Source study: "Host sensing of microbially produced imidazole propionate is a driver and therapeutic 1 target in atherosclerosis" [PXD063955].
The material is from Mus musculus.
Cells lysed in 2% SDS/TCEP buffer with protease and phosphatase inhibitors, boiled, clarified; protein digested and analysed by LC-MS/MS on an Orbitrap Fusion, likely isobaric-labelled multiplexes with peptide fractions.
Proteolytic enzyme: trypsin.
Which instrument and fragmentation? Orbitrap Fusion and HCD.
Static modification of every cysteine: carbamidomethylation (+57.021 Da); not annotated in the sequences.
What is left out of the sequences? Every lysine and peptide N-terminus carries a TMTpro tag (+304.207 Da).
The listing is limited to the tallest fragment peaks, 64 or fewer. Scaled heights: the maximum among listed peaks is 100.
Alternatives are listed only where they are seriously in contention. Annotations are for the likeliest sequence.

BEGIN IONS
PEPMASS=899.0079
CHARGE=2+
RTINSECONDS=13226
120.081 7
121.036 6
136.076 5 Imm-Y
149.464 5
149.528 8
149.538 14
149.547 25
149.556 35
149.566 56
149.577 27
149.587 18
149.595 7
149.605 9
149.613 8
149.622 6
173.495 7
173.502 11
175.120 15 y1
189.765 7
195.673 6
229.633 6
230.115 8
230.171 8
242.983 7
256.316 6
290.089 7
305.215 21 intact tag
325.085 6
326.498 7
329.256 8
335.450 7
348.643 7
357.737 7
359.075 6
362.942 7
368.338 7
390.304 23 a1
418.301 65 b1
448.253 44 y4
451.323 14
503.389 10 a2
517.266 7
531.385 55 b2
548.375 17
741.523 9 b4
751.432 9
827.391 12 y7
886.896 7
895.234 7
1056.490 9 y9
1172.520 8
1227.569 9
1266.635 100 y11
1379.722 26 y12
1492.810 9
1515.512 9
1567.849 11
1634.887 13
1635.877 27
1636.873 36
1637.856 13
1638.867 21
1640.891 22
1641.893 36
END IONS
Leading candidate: LLPLTQYTDSSVR [very high]
Molecular formula: C74[13C]7H134N18[15N]2O25 | Calculated monoisotopic mass: 1796.0005 Da | Error: +0.4 ppm | Backbone bonds with an ion: 6 of 12 | Protein: Protein HGH1 homolog (Hgh1, Q8C3I8) | Species: Mus musculus | Measured neutral mass: 1796.001 Da | Order not shown by the fragments: P3-L4, T5-Q6, Y7-D9, S10-V12